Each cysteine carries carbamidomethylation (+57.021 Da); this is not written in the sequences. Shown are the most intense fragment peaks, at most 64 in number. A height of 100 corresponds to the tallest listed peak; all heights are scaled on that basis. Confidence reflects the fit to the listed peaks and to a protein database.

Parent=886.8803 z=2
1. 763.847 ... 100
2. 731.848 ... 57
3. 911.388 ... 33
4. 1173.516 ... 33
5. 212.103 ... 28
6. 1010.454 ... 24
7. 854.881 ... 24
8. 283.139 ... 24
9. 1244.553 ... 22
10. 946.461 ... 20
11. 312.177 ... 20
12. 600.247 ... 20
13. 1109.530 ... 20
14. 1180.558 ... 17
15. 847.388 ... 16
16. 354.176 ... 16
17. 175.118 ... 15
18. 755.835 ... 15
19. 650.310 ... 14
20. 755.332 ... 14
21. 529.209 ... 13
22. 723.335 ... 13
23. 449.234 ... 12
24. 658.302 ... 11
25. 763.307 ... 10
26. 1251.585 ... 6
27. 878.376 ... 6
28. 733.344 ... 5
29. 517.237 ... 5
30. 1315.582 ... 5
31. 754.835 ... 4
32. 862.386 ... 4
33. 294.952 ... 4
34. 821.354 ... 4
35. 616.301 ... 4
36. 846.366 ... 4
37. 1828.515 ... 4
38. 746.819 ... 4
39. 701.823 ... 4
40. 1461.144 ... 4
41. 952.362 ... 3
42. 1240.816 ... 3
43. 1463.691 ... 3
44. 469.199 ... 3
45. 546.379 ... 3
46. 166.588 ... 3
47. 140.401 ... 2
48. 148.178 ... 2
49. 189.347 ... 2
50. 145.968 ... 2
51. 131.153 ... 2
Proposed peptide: MDPNAAYVNM[+15.9949]SNHHR 0.99
Matched intensity: 86%
Backbone bonds with an ion: 11 of 14
Protein match: Corticosteroid-binding globulin (SERPINA6, P08185)
Residues: 23-37
Protein's organism: Homo sapiens
Observed mass: 1771.746 Da
Fragment assignments:
175.118 → y(1)
312.177 → y(2)
449.234 → y(3)
650.310 → y(5)
911.388 → y(7)
1010.454 → y(8)
1173.516 → y(9)
1244.553 → y(10)
1315.582 → y(11)
658.302 → y(11)++
763.847 → y(13)++
821.354 → y(14)++
529.209 → b(5)
600.247 → b(6)
763.307 → b(7)
733.344 → y(6)-CH4SO
847.388 → y(7)-CH4SO
946.461 → y(8)-CH4SO
1180.558 → y(10)-CH4SO
731.848 → y(13)-CH4SO++
754.835 → y(13)-H2O++
755.332 → y(13)-NH3++
854.881 → precursor-CH4SO++
878.376 → precursor-NH3++
212.103 → int. PN
283.139 → int. PNA
354.176 → int. PNAA
517.237 → int. PNAAY
755.835 → y(13)-NH3++ isotope

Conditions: Organism: Homo sapiens. Spectra were acquired by HCD fragmentation.